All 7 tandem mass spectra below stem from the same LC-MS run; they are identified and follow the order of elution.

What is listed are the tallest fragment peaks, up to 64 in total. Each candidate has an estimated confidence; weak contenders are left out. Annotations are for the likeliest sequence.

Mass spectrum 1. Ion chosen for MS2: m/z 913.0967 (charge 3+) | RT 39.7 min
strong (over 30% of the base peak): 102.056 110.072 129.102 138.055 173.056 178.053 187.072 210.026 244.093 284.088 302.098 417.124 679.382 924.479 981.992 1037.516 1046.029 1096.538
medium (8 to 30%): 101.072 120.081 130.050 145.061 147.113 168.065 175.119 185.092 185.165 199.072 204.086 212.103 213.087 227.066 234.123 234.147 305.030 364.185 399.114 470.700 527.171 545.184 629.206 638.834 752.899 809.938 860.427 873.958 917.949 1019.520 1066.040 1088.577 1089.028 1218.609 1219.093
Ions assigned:
147.113 y1
679.382 y5
1019.520 y9
638.834 y11(2+)
752.899 y13(2+)
873.958 y15(2+)
924.479 y16(2+)
981.992 y17(2+)
1046.029 y18(2+)
1096.538 y19(2+)
173.056 b2
302.098 b3
417.124 b4
545.184 b5
129.102 y1-18
1037.516 y18-17(2+)
284.088 b3-18
399.114 b4-18
527.171 b5-18
629.206 b6-17
145.061 a2
187.072 int. GE
244.093 int. DQ
101.072 imm Q
102.056 imm E
120.081 imm F
Rank 1: DGEDQTQDTELVETRPAGDRTFQK selected as M+1
Certainty: 90%
Runners-up: nothing close
Organism: Homo sapiens

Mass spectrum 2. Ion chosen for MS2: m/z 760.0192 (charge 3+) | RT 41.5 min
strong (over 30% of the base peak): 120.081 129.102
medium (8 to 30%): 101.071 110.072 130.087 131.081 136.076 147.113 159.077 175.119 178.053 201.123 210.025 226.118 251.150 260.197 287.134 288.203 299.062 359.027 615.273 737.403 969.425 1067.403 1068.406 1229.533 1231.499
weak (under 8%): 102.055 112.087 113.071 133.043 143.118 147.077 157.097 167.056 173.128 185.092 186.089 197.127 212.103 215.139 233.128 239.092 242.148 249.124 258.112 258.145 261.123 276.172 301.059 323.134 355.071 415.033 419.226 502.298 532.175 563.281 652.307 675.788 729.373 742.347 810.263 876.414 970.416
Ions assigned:
147.113 y1
260.197 y2
969.425 y7
1229.533 y9
615.273 y9(2+)
159.077 b2
563.281 b5
129.102 y1-18
130.087 y1-17
131.081 a2
101.071 imm Q
102.055 imm E
120.081 imm F
133.043 imm C(cam)
136.076 imm Y
Rank 1: GTFKEQNDKPYC[Carbamidomethyl]QNC[Carbamidomethyl]FLK selected as M+1
Certainty: 90%
Runners-up: nothing close
Organism: Homo sapiens

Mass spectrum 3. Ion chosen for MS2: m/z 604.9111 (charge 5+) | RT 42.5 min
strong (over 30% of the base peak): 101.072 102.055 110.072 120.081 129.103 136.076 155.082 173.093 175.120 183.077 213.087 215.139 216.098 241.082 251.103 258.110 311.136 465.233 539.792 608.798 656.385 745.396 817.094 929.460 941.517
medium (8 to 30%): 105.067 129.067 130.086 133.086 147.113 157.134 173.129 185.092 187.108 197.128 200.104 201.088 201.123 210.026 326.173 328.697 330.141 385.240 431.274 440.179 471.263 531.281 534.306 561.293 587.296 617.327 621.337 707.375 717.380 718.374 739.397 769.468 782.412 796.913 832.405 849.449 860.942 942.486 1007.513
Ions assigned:
175.120 y1
431.274 y3
656.385 y5
328.697 y5(2+)
769.468 y6
385.240 y6(2+)
941.517 y8
471.263 y8(2+)
539.792 y9(2+)
739.397 y13(2+)
796.913 y14(2+)
860.942 y15(2+)
707.375 y19(3+)
745.396 y20(3+)
817.094 y22(3+)
201.088 b2
531.281 y9-17(2+)
183.077 b2-18
311.136 b3-18
440.179 b4-18
102.055 a1
173.093 a2
326.173 int. DIP
330.141 int. SQN
101.072 imm Q
110.072 imm H
Rank 1: EAQELSQNSAIKQDAQSLHGDIPQKQR selected as M+1
Certainty: 90%
Runners-up: nothing close
Organism: Homo sapiens
Probable co-eluting peptide: EASADLSPYVR [z=2] - y4 534.306, y5 621.337, y7 849.449, y9 1007.513

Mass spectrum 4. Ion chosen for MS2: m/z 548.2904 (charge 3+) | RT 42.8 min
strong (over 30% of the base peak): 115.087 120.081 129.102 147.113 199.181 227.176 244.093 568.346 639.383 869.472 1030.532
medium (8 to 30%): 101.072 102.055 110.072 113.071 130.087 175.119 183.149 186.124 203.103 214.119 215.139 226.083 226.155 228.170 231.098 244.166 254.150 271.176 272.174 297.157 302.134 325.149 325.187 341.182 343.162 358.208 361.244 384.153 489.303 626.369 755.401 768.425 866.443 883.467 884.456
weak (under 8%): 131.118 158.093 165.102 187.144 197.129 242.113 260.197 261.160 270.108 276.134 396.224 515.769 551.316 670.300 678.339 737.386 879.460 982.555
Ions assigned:
147.113 y1
260.197 y2
361.244 y3
489.303 y4
755.401 y6
883.467 y7
1030.532 y8
515.769 y8(2+)
271.176 b2
129.102 y1-18
130.087 y1-17
866.443 y7-17
678.339 y11-17(2+)
254.150 b2-17
325.149 int. ENV-18
343.162 int. ENV
101.072 imm Q
102.055 imm E
110.072 imm H
120.081 imm F
Rank 1: LR[Deamidated]ENVFQEHQTLK
Certainty: 95%
Runners-up: nothing close
Organism: Homo sapiens

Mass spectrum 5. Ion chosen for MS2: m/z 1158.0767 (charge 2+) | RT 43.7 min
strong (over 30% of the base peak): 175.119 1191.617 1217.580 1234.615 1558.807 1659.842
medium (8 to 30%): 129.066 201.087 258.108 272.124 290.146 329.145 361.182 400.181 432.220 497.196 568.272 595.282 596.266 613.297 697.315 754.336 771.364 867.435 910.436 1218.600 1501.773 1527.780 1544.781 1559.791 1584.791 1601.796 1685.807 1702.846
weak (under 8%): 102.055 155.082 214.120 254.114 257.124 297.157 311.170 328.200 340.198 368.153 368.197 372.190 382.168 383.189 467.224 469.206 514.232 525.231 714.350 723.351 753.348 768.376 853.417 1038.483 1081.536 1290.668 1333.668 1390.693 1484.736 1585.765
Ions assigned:
175.119 y1
290.146 y2
361.182 y3
432.220 y4
595.282 y5
853.417 y7
910.436 y8
1038.483 y9
1234.615 y11
1333.668 y12
1390.693 y13
1544.781 y15
1601.796 y16
1702.846 y17
129.066 b2
258.108 b3
329.145 b4
400.181 b5
514.232 b6
613.297 b7
714.350 b8
771.364 b9
1081.536 b13
1217.580 y11-17
1584.791 y16-17
1685.807 y17-17
382.168 b5-18
497.196 b6-17
596.266 b7-17
697.315 b8-17
753.348 b9-18
754.336 b9-17
372.190 a5
155.082 int. GP
201.087 int. AE
214.120 int. NV
254.114 int. AEA-18
257.124 int. AAN
272.124 int. AEA
311.170 int. PGGV
102.055 imm E
Rank 1: GAEAANVTGPGGVPVQGSK[Carbamyl]YAADR
Certainty: 99%
Runners-up: nothing close
Organism: Homo sapiens

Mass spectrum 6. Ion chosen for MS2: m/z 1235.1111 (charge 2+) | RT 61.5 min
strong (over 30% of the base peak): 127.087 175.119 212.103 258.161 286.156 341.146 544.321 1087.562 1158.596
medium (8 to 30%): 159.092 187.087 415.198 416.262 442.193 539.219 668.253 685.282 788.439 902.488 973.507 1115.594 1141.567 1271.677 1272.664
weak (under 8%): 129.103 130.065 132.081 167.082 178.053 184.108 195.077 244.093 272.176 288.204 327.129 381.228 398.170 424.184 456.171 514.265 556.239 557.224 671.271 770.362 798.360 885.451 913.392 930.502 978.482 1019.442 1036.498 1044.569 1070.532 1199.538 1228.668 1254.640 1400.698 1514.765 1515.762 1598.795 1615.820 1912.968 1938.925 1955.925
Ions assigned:
175.119 y1
288.204 y2
416.262 y3
544.321 y4
788.439 y6
902.488 y7
973.507 y8
1087.562 y9
1158.596 y10
1271.677 y11
1514.765 y13
1615.820 y14
978.482 y17(2+)
286.156 b2
514.265 b4
885.451 y7-17
1070.532 y9-17
1141.567 y10-17
1598.795 y14-17
1938.925 y17-17
381.228 b3-18
258.161 a2
184.108 int. PN-28
212.103 int. PN
244.093 int. NE
327.129 int. DPN
341.146 int. PNE
415.198 int. WLD
442.193 int. PNET
456.171 int. DPNE
556.239 int. PNETN
685.282 int. PNETNE
159.092 imm W
1515.762 y13+i
Rank 1: VWLDPNETNEIANANSR[Deamidated]QQIR
Certainty: 85%
Runners-up: VWLDPNETNEIANANSRQ[Deamidated]QIR 10%
Organism: Homo sapiens

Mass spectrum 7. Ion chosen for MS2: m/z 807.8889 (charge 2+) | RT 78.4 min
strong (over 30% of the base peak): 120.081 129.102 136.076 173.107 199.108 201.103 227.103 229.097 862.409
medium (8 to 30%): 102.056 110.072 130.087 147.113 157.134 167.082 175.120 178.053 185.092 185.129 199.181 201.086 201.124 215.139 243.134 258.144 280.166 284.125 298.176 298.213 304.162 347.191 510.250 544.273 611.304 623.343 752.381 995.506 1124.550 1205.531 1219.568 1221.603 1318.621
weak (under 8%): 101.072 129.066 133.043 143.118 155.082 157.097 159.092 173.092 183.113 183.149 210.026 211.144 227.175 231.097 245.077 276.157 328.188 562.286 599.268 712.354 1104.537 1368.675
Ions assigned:
147.113 y1
276.157 y2
347.191 y3
510.250 y4
623.343 y5
752.381 y6
995.506 y9
1124.550 y10
1221.603 y11
611.304 y11(2+)
1368.675 y12
129.102 y1-18
130.087 y1-17
258.144 y2-18
229.097 b2-18
284.125 int. PEG
599.268 int. PEGSVE
102.056 imm E
120.081 imm F
136.076 imm Y
Rank 1: [Acetyl]-FGFPEGSVELYAEK
Certainty: 99%
Runners-up: nothing close
Organism: Homo sapiens

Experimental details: Species of origin: Homo sapiens. Recorded for this sample: material: colon tissue; method: LC-MS/MS, Q Exactive HF. The proteins were cleaved with trypsin. Spectra were acquired by HCD fragmentation.